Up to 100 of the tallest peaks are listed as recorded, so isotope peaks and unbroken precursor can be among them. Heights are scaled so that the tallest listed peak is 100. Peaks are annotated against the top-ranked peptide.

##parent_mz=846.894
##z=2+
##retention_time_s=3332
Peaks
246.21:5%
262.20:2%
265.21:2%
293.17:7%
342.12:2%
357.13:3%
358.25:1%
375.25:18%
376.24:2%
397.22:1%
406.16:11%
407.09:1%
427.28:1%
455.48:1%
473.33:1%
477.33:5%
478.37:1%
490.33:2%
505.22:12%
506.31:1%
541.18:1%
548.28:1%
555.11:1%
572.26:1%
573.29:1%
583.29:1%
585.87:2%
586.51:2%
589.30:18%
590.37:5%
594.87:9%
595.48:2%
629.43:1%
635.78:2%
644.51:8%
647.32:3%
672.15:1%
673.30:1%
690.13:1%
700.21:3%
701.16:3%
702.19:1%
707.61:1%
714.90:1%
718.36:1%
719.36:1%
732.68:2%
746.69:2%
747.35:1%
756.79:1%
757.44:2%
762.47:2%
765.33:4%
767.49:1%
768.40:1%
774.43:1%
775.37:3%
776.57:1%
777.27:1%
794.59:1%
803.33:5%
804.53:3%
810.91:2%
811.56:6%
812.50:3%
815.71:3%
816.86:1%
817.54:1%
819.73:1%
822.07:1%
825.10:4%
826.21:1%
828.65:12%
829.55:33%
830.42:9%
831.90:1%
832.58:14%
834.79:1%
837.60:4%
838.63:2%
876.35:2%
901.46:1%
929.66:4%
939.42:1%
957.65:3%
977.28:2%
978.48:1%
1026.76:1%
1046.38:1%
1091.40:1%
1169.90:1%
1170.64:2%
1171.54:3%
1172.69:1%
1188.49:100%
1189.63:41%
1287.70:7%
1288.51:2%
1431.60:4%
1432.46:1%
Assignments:
m/z 265.21: a2
m/z 293.17: b2
m/z 406.16: b3
m/z 407.09: b3 iso1
m/z 477.33: a4
m/z 505.22: b4
m/z 506.31: b4 iso1
m/z 594.87: y11(2+)
m/z 644.51: y12(2+)
m/z 647.32: y6
m/z 765.33: y14(2+)
m/z 876.35: y8
m/z 1171.54: y11-NH3
m/z 1172.69: y11-NH3 iso1
m/z 1188.49: y11
m/z 1189.63: y11 iso1
m/z 1287.70: y12
m/z 1288.51: y12 iso1
m/z 1431.60: b13
m/z 1432.46: b13 iso1
Putative peptide: YEIVPNTNDVNGDSR
Confidence in the match: 0.99
Modified residues: none | Bond coverage: 7 of 14 | Source protein: SCF-associated factor 1 (SAF1, P38352) | Residues: 451-465 | Organism: Saccharomyces cerevisiae | Precursor neutral mass: 1691.773 Da | Residues the ladder does not order: P5-T7, N8-D9, V10-D13, S14-R15

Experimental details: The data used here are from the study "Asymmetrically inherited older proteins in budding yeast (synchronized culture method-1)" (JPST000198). The analysed material came from Saccharomyces cerevisiae. Experimental condition: material: mother cells; treatment: alpha-factor synchronization; time: one cell cycle after G1 release; fraction: fraction 2. Proteolysis was carried out with trypsin. Source instrument: LTQ Orbitrap. Fragments were measured at unit resolution, so match them within 0.5 m/z.